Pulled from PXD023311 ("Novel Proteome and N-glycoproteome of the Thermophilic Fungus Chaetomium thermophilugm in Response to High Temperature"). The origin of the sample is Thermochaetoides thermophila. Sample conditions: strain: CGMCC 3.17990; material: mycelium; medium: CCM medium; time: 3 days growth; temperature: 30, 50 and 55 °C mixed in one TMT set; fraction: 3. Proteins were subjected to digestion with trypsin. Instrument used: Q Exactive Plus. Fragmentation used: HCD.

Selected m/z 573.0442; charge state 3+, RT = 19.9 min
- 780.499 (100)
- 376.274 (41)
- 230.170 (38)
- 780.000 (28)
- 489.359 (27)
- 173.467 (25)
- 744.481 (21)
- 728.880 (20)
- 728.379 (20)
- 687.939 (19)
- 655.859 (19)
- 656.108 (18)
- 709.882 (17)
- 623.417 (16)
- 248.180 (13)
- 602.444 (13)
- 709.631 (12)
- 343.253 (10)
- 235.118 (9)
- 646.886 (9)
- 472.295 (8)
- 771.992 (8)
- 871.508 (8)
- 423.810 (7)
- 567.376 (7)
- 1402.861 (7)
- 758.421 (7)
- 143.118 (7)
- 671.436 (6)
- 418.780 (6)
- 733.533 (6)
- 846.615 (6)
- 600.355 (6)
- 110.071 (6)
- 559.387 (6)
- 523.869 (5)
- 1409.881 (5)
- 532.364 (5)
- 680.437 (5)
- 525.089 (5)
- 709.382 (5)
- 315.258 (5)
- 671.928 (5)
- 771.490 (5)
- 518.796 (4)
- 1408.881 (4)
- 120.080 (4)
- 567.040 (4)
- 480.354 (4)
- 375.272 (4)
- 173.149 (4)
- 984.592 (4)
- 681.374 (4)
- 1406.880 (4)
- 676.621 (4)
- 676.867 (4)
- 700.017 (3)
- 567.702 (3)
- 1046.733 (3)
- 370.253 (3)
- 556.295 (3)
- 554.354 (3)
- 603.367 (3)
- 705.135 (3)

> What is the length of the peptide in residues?
9 residues long.

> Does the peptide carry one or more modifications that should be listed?
Yes, this peptide has a TMT 6/10/11-plex tag on the N-terminus, a TMT 6/10/11-plex tag on K8 and a TMT 6/10/11-plex tag on K9.

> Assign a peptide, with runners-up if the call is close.
1. (+229.16)-LEQASILK(+229.16)K(+229.16) (0.99)

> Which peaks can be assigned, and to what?
230.170  intact tag
315.258  a1
343.253  b1
376.274  y1
423.810  y3++
472.295  b2
480.354  y4++
523.869  y5++
559.387  y6++
567.040  prec-H2O+++
567.376  prec-H2O+++ M+1
600.355  b3
623.417  y7++
687.939  y8++
733.533  y2
758.421  b5
846.615  y3
871.508  b6
984.592  b7
1046.733  y5

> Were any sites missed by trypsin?
Yes; the enzyme missed 1, after K8.

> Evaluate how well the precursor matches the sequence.
The m/z should be 573.0445 in theory, so the error is -0.6 ppm.